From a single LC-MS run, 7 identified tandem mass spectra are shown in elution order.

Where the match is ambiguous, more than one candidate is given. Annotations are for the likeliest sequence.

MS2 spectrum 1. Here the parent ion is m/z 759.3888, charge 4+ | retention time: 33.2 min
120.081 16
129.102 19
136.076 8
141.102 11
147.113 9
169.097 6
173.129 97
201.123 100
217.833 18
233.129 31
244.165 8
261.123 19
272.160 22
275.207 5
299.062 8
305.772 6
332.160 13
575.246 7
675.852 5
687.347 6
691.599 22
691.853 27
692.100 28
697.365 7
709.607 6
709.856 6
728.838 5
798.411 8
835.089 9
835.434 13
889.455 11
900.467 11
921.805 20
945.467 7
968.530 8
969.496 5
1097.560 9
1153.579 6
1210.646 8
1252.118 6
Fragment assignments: y1 = 147.113; y2 = 275.207; y5 = 697.365; y5 3+ = 233.129; y6 = 798.411; y8 = 968.530; y9 = 1097.560; y10 = 1210.646; y21 2+ = 1252.118; y21 3+ = 835.089; y22 3+ = 889.455; y23 3+ = 921.805; y23 4+ = 691.599; y24 3+ = 945.467; b2 = 201.123; b3 = 272.160; b17 2+ = 969.496; y1-H2O = 129.102; a2 = 173.129; a3 = 244.165; internal AP-CO = 141.102; internal AP = 169.097; internal PY = 261.123; internal APY = 332.160; internal PYAQD = 575.246; immonium F = 120.081; immonium Y = 136.076; y23 4+ iso1 = 691.853; y23 4+ iso2 = 692.100
Best match: SLAPYAQDTQEKLNHQLEGLTFQM(ox)KK (good)
Modified residues: oxidation on M24; Monoisotopic mass: 3033.5230 Da; Share of listed intensity explained: 86%; Cleavages seen: 11 of 25; Neutral mass: 3033.526 Da

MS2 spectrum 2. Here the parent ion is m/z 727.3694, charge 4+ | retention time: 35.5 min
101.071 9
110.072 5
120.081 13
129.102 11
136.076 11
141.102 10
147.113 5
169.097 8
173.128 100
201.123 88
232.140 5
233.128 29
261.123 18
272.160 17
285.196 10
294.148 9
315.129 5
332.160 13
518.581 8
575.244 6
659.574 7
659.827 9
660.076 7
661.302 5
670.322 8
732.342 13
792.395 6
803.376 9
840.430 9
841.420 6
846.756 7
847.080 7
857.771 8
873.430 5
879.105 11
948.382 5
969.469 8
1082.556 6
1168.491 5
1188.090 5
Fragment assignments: y1 = 147.113; y2 = 294.148; y5 = 670.322; y7 = 840.430; y8 = 969.469; y9 = 1082.556; y20 2+ = 1188.090; y20 3+ = 792.395; y21 3+ = 846.756; y22 3+ = 879.105; y22 4+ = 659.574; b2 = 201.123; b3 = 272.160; y1-H2O = 129.102; a2 = 173.128; internal AP-CO = 141.102; internal AP = 169.097; internal PY-CO = 233.128; internal PY = 261.123; internal AQD = 315.129; internal APY = 332.160; internal PYAQD = 575.244; immonium Q = 101.071; immonium H = 110.072; immonium F = 120.081; immonium Y = 136.076; y22 4+ iso1 = 659.827; y22 4+ iso2 = 660.076
Best match: SLAPYAQDTQEKLNHQLEGLTFQM(ox)K (good)
Modified residues: oxidation on M24; Monoisotopic mass: 2905.4280 Da; Share of listed intensity explained: 84%; Cleavages seen: 10 of 24; Neutral mass: 2905.448 Da
Probably mixed in: FFGHGAEDSLADQAANEWGR, charge 3, m/z 726.66; its peaks: y2 = 232.140; y5 = 661.302; y6 = 732.342; y7 = 803.376; b9 = 948.382

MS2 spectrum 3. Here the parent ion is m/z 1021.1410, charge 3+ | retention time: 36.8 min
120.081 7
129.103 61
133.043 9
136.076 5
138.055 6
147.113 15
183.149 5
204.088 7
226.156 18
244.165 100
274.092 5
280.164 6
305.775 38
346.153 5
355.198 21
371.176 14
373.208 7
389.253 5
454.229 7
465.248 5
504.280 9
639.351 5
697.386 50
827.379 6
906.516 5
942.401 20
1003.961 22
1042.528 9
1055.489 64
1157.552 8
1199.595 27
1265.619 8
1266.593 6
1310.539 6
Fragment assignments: y1 = 147.113; y2 = 244.165; y3 = 373.208; y6 = 697.386; y9 = 1042.528; y10 = 1157.552; y18 2+ = 1003.961; b3 = 389.253; b4 = 504.280; b6 = 827.379; b7 = 942.401; b8 = 1055.489; b10 = 1265.619; y1-H2O = 129.103; y2-H2O = 226.156; y3-H2O = 355.198; internal C(cam)GK = 346.153; internal PLC(cam) = 371.176; internal PQVE = 454.229; immonium F = 120.081; immonium C(cam) = 133.043; immonium Y = 136.076
Best match: KLFDYC(cam)DIPLC(cam)ASSSFDC(cam)GKPQVEPK (good)
Modified residues: carbamidomethylation on C6, carbamidomethylation on C11 and carbamidomethylation on C18; Monoisotopic mass: 3060.4031 Da; Share of listed intensity explained: 80%; Cleavages seen: 12 of 25; Neutral mass: 3060.401 Da

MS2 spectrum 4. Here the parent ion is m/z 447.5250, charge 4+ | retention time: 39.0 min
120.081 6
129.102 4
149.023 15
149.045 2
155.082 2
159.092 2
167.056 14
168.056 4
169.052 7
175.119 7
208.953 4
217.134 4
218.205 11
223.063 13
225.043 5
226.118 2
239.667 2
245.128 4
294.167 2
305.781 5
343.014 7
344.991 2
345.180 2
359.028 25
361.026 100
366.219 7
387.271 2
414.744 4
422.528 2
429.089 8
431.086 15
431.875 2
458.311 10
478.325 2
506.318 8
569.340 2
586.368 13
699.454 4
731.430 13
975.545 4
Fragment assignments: y1 = 175.119; y3 = 387.271; y4 = 458.311; y5 = 586.368; y6 = 699.454; b2 = 294.167; b4 = 506.318; b7 = 731.430; b7 2+ = 366.219; b8 2+ = 414.744; b9 = 975.545; y5-NH3 = 569.340; a4 = 478.325; internal PGA = 226.118; immonium F = 120.081
Best match: RHLVPGAPFLLQALVR (firm)
Modified residues: none; Monoisotopic mass: 1786.0730 Da; Share of listed intensity explained: 25%; Cleavages seen: 10 of 15; Neutral mass: 1786.071 Da

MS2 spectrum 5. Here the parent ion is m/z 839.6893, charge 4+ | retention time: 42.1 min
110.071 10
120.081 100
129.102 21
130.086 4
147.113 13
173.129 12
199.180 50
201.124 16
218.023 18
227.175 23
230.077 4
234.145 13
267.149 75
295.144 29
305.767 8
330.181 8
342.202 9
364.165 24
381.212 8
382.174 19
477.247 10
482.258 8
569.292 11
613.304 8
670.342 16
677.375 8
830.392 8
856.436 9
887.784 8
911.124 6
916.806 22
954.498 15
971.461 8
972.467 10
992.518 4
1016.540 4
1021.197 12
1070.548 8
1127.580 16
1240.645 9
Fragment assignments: y1 = 147.113; y6 = 613.304; y10 = 1070.548; y11 = 1127.580; y12 = 1240.645; y13 2+ = 677.375; y26 3+ = 887.784; y27 3+ = 916.806; y28 3+ = 954.498; y30 3+ = 1021.197; b2 = 295.144; b3 = 382.174; y1-H2O = 129.102; y1-NH3 = 130.086; b3-H2O = 364.165; b4-H2O = 477.247; a2 = 267.149; internal SL-CO = 173.129; internal LL-CO = 199.180; internal SL = 201.124; internal LL = 227.175; internal DIL = 342.202; immonium H = 110.071; immonium F = 120.081
Best match: FFSLLSGSLNSHGLELNADILGTDKINSGAHK (good)
Modified residues: none; Monoisotopic mass: 3354.7208 Da; Share of listed intensity explained: 78%; Cleavages seen: 11 of 31; Neutral mass: 3354.728 Da

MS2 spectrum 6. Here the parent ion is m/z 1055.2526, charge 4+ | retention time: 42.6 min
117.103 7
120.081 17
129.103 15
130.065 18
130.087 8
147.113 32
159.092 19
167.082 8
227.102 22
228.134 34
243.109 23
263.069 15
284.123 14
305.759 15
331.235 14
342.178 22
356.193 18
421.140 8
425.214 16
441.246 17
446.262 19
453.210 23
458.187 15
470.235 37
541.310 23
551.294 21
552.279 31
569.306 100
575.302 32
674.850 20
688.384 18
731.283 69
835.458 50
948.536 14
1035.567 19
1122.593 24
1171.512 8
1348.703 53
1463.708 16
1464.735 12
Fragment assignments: y1 = 147.113; y3 = 331.235; y4 = 446.262; y5 = 575.302; y6 = 688.384; y7 = 835.458; y8 = 948.536; y9 = 1035.567; y10 = 1122.593; y12 = 1348.703; y12 2+ = 674.850; y13 = 1463.708; b2 = 228.134; b3 = 356.193; b4 = 470.235; b5 = 569.306; y1-H2O = 129.103; y1-NH3 = 130.087; b4-NH3 = 453.210; b5-H2O = 551.294; b5-NH3 = 552.279; a5 = 541.310; internal PE = 227.102; internal QN = 243.109; internal M(ox)D = 263.069; internal QNV = 342.178; internal GTM(ox)D = 421.140; internal PQSK = 441.246; internal PSGTD = 458.187; immonium F = 120.081; immonium W = 159.092
Best match: VQQNVPSGTDTGDPQSKPLGDWAAGTM(ox)DPESSIFIEDAIK (good)
Modified residues: oxidation on M27; Monoisotopic mass: 4216.9747 Da; Share of listed intensity explained: 82%; Cleavages seen: 15 of 39; Neutral mass: 4216.981 Da

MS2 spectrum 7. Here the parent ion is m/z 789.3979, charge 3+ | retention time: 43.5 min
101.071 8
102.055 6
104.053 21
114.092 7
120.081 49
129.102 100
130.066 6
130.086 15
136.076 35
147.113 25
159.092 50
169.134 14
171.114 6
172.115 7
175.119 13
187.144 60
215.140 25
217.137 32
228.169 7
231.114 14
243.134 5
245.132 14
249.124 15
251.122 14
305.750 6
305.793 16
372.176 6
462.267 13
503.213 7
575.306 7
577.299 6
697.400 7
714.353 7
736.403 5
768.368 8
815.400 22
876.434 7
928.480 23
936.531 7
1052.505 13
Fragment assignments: y1 = 175.119; y4 = 462.267; y5 = 577.299; y6 = 714.353; y7 = 815.400; y8 = 928.480; b2 = 245.132; b4 = 503.213; a2 = 217.137; internal LEE = 372.176; immonium E = 102.055; immonium M = 104.053; immonium Y = 136.076
Best match: MLEEIMKYEASILTHDSSIR (good)
Modified residues: none; Monoisotopic mass: 2365.1658 Da; Share of listed intensity explained: 29%; Cleavages seen: 8 of 19; Neutral mass: 2365.172 Da

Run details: The sample was taken from Homo sapiens. The study characterises the protein composition of HDL particles isolated from plasma of non-diabetic hemodialysis patients and compares it with HDL from healthy potential kidney donors. Label-free quantification identifies HDL proteins that are more or less abundant in hemodialysis patients. HDL isolated from EDTA plasma by stepwise KBr density-gradient ultracentrifugation; reduced, alkylated, trypsin-digested, C18 desalted; nano-RSLC C18 coupled to Q Exactive HF, Top 20 HCD data-dependent acquisition, label-free quantification. Recorded for this sample: material: HDL from plasma; clinical group: hemodialysis, non-diabetic. The sample was digested using trypsin.